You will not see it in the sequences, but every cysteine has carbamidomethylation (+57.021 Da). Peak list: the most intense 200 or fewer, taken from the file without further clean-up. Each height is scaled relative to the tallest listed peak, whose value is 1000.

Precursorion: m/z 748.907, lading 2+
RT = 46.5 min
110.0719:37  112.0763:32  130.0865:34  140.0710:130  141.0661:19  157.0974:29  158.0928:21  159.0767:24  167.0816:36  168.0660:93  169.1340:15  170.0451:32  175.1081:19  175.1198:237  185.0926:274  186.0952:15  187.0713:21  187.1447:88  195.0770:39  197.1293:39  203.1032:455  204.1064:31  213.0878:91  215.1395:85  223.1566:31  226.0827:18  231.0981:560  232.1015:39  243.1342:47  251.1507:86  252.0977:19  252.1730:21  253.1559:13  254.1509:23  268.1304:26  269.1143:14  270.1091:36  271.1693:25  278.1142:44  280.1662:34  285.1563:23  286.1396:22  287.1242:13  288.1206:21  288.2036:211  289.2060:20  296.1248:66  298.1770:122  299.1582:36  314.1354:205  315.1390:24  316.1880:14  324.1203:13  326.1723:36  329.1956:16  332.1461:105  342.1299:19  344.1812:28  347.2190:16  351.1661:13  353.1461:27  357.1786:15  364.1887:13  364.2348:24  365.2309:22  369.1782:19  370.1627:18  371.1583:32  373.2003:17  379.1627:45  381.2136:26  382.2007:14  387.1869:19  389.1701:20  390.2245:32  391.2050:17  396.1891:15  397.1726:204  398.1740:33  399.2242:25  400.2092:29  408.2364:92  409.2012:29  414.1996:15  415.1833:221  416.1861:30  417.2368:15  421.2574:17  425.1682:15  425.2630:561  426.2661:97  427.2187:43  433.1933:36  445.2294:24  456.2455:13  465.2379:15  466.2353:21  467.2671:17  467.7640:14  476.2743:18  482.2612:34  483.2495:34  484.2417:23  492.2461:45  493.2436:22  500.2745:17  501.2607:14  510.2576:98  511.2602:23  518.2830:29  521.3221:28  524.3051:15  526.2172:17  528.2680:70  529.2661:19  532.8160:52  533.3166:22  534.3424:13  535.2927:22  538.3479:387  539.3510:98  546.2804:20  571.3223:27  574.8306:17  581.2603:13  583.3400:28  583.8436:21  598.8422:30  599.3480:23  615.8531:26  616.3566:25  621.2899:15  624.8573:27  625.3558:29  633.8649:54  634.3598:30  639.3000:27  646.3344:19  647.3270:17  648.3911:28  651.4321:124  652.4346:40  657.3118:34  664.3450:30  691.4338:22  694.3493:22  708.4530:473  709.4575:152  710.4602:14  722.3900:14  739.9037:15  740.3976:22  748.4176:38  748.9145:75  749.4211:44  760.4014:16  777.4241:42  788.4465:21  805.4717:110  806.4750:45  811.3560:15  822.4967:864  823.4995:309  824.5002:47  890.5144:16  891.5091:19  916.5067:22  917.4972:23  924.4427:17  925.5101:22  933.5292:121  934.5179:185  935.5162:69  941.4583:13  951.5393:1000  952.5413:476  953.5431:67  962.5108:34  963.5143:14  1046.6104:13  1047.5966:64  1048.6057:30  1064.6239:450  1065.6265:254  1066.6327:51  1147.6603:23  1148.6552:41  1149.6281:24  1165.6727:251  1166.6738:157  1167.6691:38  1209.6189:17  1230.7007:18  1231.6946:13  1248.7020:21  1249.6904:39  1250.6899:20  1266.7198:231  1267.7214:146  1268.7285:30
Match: TETTLENGLIHLR
Confidence: 0.99
PTMs: none; Intensity explained: 77%; Organism: Homo sapiens; Neutral mass: 1495.799 Da
Annotation:
immonium H 110.0719
y1-17 158.0928
y1 175.1198
int TL-28 187.1447
int TL-18 197.1293
a2 203.1032
a2 iso1 204.1064
b2-18 213.0878
int TL 215.1395
int IH-28 223.1566
b2 231.0981
b2 iso1 232.1015
int LE 243.1342
int IH 251.1507
int NGL 285.1563
y2 288.2036
y2 iso1 289.2060
int TTL-18 298.1770
b3-18 314.1354
b3-18 iso1 315.1390
int TTL 316.1880
int TLE-18 326.1723
b3 332.1461
int TLE 344.1812
int LEN 357.1786
int LIH 364.2348
y3-17 408.2364
int LENG 414.1996
b4-18 415.1833
b4-18 iso1 416.1861
int GLIH 421.2574
y3 425.2630
y3 iso1 426.2661
b4 433.1933
int ETTL 445.2294
y8-18^2 467.2671
y8^2 476.2743
a5 518.2830
y4-17 521.3221
y9-17^2 524.3051
b5-18 528.2680
y9^2 532.8160
y9^2 iso1 533.3166
y4 538.3479
y4 iso1 539.3510
b5 546.2804
y10-17^2 574.8306
y10^2 583.3400
y10^2 iso1 583.8436
y11-18^2 624.8573
y11-17^2 625.3558
y11^2 633.8649
y5 651.4321
y5 iso1 652.4346
b6-18 657.3118
y6-17 691.4338
y6 708.4530
y6 iso1 709.4575
y6 iso2 710.4602
prec-18^2 739.9037
prec-17^2 740.3976
prec^2 748.9145
prec^2 iso1 749.4211
y7-17 805.4717
y7-17 iso1 806.4750
y7 822.4967
y7 iso1 823.4995
y7 iso2 824.5002
y8-18 933.5292
y8-17 934.5179
y8-17 iso1 935.5162
b9-18 941.4583
y8 951.5393
y8 iso1 952.5413
y8 iso2 953.5431
y9-18 1046.6104
y9-17 1047.5966
y9-17 iso1 1048.6057
y9 1064.6239
y9 iso1 1065.6265
y9 iso2 1066.6327
y10-18 1147.6603
y10-17 1148.6552
y10 1165.6727
y10 iso1 1166.6738
y10 iso2 1167.6691
b11 1209.6189
y11-18 1248.7020
y11-17 1249.6904
y11-17 iso1 1250.6899
y11 1266.7198
y11 iso1 1267.7214
y11 iso2 1268.7285

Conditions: The sample was sourced from Homo sapiens. Fragmented by HCD.